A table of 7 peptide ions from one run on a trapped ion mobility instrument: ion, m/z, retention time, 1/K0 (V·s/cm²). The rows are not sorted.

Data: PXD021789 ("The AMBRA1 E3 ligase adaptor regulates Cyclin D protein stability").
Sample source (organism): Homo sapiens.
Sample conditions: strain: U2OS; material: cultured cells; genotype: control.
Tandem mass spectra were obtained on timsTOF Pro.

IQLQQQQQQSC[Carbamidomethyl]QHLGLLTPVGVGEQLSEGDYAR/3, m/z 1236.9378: 26.6 min, 1/K0 1.140
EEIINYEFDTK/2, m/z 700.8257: 19.2 min, 1/K0 0.985
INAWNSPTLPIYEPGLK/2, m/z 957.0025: 27.4 min, 1/K0 1.145
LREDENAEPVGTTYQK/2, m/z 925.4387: 8.8 min, 1/K0 1.102
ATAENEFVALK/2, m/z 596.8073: 16.3 min, 1/K0 0.921
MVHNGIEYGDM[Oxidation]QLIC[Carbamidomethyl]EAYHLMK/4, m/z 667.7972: 27.4 min, 1/K0 0.936
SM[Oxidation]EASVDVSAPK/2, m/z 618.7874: 9.0 min, 1/K0 0.903